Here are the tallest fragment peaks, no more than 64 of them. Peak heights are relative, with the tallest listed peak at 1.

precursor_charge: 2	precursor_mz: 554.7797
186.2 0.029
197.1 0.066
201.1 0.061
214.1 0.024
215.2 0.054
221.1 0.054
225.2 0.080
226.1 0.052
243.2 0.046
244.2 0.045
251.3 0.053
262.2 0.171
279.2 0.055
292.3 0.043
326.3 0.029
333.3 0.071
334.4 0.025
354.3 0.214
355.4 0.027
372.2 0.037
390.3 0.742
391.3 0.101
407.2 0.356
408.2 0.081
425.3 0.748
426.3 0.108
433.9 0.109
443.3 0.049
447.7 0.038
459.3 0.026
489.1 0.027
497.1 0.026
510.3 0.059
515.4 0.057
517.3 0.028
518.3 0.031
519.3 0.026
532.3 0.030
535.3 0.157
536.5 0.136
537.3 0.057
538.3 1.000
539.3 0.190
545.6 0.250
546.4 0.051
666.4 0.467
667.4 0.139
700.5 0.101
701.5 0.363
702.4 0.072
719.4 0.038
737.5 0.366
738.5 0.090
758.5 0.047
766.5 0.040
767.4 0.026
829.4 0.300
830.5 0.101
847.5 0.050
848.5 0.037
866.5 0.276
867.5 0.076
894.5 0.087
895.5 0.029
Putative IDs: {"EIEALYGADK": 0.99}
Modifications: none
Elemental formula: C49H77N11O18
Calculated mass: 1107.5448 Da
Error: +0.0 ppm
Bonds covered: 6 of 9
Observed mass: 1107.545 Da
Stretches of unproven order: E1-I2, L5-Y6, D9-K10
Peak annotations: 262.2 y2; 333.3 y3; 390.3 y4; 666.4 y6; 737.5 y7; 866.5 y8; 433.9 y8^2+; 243.2 b2; 443.3 b4; 847.5 b8; 535.3 y5-H2O; 225.2 b2-H2O; 354.3 b3-H2O; 425.3 b4-H2O; 538.3 b5-H2O; 701.5 b6-H2O; 758.5 b7-H2O; 829.4 b8-H2O; 215.2 a2; 355.4 b3-H2O isotope; 391.3 y4 isotope; 426.3 b4-H2O isotope; 539.3 b5-H2O isotope; 667.4 y6 isotope; 702.4 b6-H2O isotope; 738.5 y7 isotope; 830.5 b8-H2O isotope; 867.5 y8 isotope

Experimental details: Species in the dataset: Bathymodiolus thermophilus and Bathymodiolus azoricus. Sample conditions: material: gill tissue. Enzyme: trypsin. MS2 resolution: low (0.5 m/z tolerance).